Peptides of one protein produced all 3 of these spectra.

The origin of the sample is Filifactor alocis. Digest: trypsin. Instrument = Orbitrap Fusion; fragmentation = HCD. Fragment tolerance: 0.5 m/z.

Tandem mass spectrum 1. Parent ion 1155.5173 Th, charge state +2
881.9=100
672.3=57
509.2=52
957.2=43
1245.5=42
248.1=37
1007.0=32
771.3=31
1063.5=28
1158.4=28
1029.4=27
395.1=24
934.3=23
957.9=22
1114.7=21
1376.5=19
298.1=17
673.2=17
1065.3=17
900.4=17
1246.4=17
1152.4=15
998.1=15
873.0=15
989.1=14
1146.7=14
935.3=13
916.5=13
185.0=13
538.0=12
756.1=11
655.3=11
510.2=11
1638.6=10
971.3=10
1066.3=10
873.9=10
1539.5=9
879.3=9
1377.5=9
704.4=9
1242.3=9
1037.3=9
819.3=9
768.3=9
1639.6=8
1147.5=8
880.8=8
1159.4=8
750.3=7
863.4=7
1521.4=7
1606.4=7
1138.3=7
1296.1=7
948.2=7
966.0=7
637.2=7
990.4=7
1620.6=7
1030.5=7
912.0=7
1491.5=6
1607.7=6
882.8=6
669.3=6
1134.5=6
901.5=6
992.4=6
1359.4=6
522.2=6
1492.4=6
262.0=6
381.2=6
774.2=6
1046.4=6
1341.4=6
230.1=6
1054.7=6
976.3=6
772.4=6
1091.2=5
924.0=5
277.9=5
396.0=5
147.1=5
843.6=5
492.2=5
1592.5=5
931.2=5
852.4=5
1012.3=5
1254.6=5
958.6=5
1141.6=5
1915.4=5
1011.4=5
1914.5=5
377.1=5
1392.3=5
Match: ALIVC(triox)RDDMSEEEVYNFTK
P(correct): 0.85
Other candidates: other, probability 0.15
Assigned peaks: y(14)++ 881.9; y(5)+ 672.3; y(4)+ 509.2; y(15)++ 957.2; y(10)+ 1245.5; y(2)+ 248.1; y(16)++ 1007.0; y(6)+ 771.3; y(17)++ 1063.5; y(9)+ 1158.4; y(8)+ 1029.4; y(3)+ 395.1; b(8)+ 934.3; y(11)+ 1376.5; b(3)+ 298.1; y(5)+ isotope 673.2; b(9)+ 1065.3; y(7)+ 900.4; y(10)+ isotope 1246.4; b(10)+ 1152.4; y(16)-H2O++ 998.1; p-H2O++ 1146.7; b(8)+ isotope 935.3; b(2)+ 185.0; y(4)+ isotope 510.2; b(14)+ 1638.6; b(9)+ isotope 1066.3; b(13)+ 1539.5; y(11)+ isotope 1377.5; b(6)+ 704.4; b(7)+ 819.3; b(14)+ isotope 1639.6; y(9)+ isotope 1159.4; y(15)-H2O++ 948.2; b(14)-H2O+ 1620.6; y(8)+ isotope 1030.5; y(12)+ 1491.5; b(10)-H2O+ 1134.5; y(7)+ isotope 901.5; y(11)-NH3+ 1359.4; y(12)+ isotope 1492.4; y(2)-H2O+ 230.1; y(6)+ isotope 772.4; y(3)+ isotope 396.0; y(1)+ 147.1; y(4)-NH3+ 492.2; y(8)-H2O+ 1011.4; y(3)-H2O+ 377.1

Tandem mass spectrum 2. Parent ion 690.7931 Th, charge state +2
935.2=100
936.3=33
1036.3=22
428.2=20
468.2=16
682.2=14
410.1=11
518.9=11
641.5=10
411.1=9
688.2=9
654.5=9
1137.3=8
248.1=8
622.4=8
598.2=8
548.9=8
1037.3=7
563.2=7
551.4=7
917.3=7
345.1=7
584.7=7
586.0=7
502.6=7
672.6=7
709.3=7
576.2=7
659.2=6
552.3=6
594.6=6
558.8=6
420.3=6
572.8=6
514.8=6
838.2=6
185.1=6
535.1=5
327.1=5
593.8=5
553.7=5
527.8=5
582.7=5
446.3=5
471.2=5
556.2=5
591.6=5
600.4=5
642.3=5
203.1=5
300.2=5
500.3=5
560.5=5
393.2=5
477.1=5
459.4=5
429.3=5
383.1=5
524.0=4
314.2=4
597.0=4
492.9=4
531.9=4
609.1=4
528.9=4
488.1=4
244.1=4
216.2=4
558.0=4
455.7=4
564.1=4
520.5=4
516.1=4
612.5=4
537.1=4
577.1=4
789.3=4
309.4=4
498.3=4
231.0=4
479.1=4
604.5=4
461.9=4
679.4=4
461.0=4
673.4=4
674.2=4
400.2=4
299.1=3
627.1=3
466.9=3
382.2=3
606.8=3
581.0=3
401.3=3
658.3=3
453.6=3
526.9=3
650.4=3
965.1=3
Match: GGETTPESSDGDTK
P(correct): 0.99
Assigned peaks: y(9)+ 935.2; y(9)+ isotope 936.3; y(10)+ 1036.3; b(5)-H2O+ 428.2; y(9)++ 468.2; y(10)++ 518.9; y(11)+ 1137.3; y(2)+ 248.1; y(10)+ isotope 1037.3; y(9)-H2O+ 917.3; y(7)+ 709.3; y(4)+ 420.3; y(8)+ 838.2; y(5)+ 535.1; b(4)-H2O+ 327.1; b(5)-H2O+ isotope 429.3; b(3)+ 244.1

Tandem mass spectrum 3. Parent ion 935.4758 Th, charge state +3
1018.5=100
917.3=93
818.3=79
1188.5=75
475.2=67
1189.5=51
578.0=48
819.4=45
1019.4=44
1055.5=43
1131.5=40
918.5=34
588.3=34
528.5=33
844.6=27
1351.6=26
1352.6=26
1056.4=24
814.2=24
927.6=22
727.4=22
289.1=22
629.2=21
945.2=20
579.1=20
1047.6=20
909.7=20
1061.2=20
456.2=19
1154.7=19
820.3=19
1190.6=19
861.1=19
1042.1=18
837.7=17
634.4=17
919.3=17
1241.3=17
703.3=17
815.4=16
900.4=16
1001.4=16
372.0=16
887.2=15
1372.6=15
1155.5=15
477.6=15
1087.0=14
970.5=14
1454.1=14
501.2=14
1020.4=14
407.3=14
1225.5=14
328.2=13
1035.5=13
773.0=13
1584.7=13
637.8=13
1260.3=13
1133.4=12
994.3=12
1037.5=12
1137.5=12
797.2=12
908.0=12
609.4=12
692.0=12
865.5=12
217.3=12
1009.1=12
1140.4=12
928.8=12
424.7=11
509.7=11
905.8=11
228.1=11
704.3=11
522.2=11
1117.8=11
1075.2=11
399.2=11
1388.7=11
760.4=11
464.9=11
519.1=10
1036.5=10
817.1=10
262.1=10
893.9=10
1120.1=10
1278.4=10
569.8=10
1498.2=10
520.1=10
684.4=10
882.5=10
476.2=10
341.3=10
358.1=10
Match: AGSGVEQNALQVLDAYGLTVDDISVNR
P(correct): 0.99
Assigned peaks: y(9)+ 1018.5; y(8)+ 917.3; y(7)+ 818.3; y(11)+ 1188.5; y(4)+ 475.2; y(11)+ isotope 1189.5; b(12)++ 578.0; y(7)+ isotope 819.4; y(9)+ isotope 1019.4; b(11)+ 1055.5; y(10)+ 1131.5; y(8)+ isotope 918.5; y(5)+ 588.3; b(11)++ 528.5; y(12)+ 1351.6; y(12)+ isotope 1352.6; b(11)+ isotope 1056.4; b(9)+ 814.2; b(15)++ 727.4; y(2)+ 289.1; b(7)+ 629.2; b(12)+ 1154.7; b(17)++ 837.7; b(13)++ 634.4; y(6)+ 703.3; b(9)+ isotope 815.4; y(9)-NH3+ 1001.4; b(5)+ 372.0; b(12)+ isotope 1155.5; b(6)+ 501.2; b(20)++ 994.3; b(11)-H2O+ 1037.5; b(12)-NH3+ 1137.5; b(9)-NH3+ 797.2; b(14)++ 692.0; b(18)++ 893.9; y(4)+ isotope 476.2

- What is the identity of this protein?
  TRAP transporter solute receptor, TAXI family (HMPREF0389_00704, D6GPT1).

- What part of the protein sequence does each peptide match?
  GGETTPESSDGDTK (25-38), AGSGVEQNALQVLDAYGLTVDDISVNR (166-192), ALIVCRDDMSEEEVYNFTK (273-291).

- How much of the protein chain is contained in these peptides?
  18%, that is 60 of 337 residues.